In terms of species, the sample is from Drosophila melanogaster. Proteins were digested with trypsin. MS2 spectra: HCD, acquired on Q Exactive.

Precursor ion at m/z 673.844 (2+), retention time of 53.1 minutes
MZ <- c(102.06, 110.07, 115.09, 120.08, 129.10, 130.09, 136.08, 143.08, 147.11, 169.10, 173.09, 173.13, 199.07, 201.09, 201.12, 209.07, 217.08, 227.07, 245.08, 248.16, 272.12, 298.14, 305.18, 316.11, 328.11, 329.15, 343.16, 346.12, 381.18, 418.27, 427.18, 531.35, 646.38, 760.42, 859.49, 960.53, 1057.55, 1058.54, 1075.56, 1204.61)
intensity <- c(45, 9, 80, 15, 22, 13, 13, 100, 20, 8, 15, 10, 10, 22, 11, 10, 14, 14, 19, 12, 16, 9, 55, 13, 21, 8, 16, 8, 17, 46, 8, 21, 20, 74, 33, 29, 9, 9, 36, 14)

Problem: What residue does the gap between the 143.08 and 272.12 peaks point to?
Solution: Difference 129.04, in line with glutamate (E) (residue mass 129.04).

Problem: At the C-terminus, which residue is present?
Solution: Lysine, written K.

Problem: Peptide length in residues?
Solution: Peptide length = 13 residues.

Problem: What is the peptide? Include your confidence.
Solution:
  AAEDTVNDILGTK - 0.99

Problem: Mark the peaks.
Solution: 102.06 (immonium E); 115.09 (a2); 129.10 (y1-H2O); 130.09 (y1-NH3); 143.08 (b2); 147.11 (y1); 173.09 (internal-AE-CO); 173.13 (internal-TV-CO); 199.07 (internal-DT-H2O); 201.09 (internal-AE); 201.12 (internal-TV); 217.08 (internal-DT); 227.07 (internal-ED-H2O); 245.08 (internal-ED); 248.16 (y2); 272.12 (b3); 305.18 (y3); 316.11 (internal-AED); 328.11 (internal-EDT-H2O); 343.16 (internal-NDI); 346.12 (internal-EDT); 418.27 (y4); 531.35 (y5); 646.38 (y6); 760.42 (y7); 859.49 (y8); 960.53 (y9); 1057.55 (y10-H2O); 1058.54 (y10-NH3); 1075.56 (y10); 1204.61 (y11)

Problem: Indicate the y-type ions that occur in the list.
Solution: y1, y2, y3, y4, y5, y6, y7, y8, y9, y10 and y11.

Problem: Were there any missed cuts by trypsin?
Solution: There are none.

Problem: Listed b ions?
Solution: b2 and b3.

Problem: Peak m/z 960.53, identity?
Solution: You are looking at y9 at m/z 960.53, which corresponds to the last 9 residues (TVNDILGTK), charge 1+.